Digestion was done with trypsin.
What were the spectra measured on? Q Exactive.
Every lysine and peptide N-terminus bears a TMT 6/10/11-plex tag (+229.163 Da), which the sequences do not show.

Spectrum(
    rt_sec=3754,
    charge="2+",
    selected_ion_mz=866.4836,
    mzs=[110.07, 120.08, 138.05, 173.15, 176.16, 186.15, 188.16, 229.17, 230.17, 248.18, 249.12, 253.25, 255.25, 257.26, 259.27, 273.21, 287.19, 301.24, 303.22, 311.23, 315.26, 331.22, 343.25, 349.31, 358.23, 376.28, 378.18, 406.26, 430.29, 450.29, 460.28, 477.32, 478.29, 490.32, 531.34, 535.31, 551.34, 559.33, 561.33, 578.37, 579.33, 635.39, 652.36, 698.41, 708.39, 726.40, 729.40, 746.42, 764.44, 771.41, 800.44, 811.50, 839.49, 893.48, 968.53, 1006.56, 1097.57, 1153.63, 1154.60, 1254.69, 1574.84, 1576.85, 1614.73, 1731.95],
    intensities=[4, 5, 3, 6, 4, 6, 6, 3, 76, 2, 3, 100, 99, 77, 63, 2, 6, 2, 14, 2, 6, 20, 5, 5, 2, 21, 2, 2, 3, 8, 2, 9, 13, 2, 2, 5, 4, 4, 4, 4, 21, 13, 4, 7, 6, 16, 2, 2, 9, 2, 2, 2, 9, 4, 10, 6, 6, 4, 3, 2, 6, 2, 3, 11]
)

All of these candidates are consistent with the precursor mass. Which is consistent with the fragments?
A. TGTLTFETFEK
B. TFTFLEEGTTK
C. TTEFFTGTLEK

Selected: B, TFTFLEEGTTK.

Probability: 99%
Fragment ions: 120.08 imm F, 230.17 whole tag, 303.22 a1, 331.22 b1, 376.28 y1, 450.29 a2, 460.28 b2-H2O, 477.32 y2, 478.29 b2, 551.34 a3, 561.33 b3-H2O, 578.37 y3, 579.33 b3, 635.39 y4, 698.41 a4, 708.39 b4-H2O, 726.40 b4, 746.42 y5-H2O, 764.44 y5, 811.50 a5, 839.49 b5, 893.48 y6, 968.53 b6, 1006.56 y7, 1097.57 b7, 1153.63 y8, 1154.60 b8, 1254.69 y9, 1731.95 prec